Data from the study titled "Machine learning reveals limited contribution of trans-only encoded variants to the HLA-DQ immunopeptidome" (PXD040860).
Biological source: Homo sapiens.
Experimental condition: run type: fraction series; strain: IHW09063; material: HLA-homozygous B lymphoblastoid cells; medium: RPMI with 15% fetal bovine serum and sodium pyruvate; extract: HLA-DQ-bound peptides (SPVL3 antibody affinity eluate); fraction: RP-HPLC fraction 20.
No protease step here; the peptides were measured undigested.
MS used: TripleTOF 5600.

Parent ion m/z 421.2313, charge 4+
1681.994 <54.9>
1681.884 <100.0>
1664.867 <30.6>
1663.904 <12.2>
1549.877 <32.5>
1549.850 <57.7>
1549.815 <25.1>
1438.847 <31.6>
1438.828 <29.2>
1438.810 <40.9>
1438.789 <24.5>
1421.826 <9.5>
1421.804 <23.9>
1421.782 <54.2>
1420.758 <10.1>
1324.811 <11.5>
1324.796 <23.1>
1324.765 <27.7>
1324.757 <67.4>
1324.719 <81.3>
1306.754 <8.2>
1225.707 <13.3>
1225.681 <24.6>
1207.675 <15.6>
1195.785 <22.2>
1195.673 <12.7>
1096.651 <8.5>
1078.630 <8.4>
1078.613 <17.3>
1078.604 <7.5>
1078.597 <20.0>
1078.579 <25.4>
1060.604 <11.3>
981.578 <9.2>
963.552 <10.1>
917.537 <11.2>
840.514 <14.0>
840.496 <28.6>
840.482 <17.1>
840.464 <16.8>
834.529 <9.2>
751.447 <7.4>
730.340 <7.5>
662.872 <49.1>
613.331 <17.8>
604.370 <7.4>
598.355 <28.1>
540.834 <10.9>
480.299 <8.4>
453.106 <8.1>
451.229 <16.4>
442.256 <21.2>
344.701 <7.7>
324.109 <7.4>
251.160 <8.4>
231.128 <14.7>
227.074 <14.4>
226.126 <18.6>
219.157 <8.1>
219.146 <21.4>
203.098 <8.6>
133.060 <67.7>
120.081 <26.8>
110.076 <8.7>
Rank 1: VFDKLKHLVDEPQN
Est. probability: 0.90
Could also be: none in contention
Molecular formula: C76H120N20O23; Calculated mass: 1680.8835 Da; Precursor error: +7.5 ppm; Bond coverage: 6 of 13; Species: Bos taurus; Measured neutral mass: 1680.896 Da; Order taken from the database: V1-L8
Interpreted peaks: 1681.884 p, 1324.719 b11, 133.060 y1, 1549.850 b13, 1421.782 b12, 662.872 b11 2+, 598.355 b10 2+, 120.081 immonium F, 219.146 a2, 442.256 b11 3+, 1195.673 b10, 540.834 b9 2+, 963.552 b8-H2O, 981.578 b8, 1306.754 b11-H2O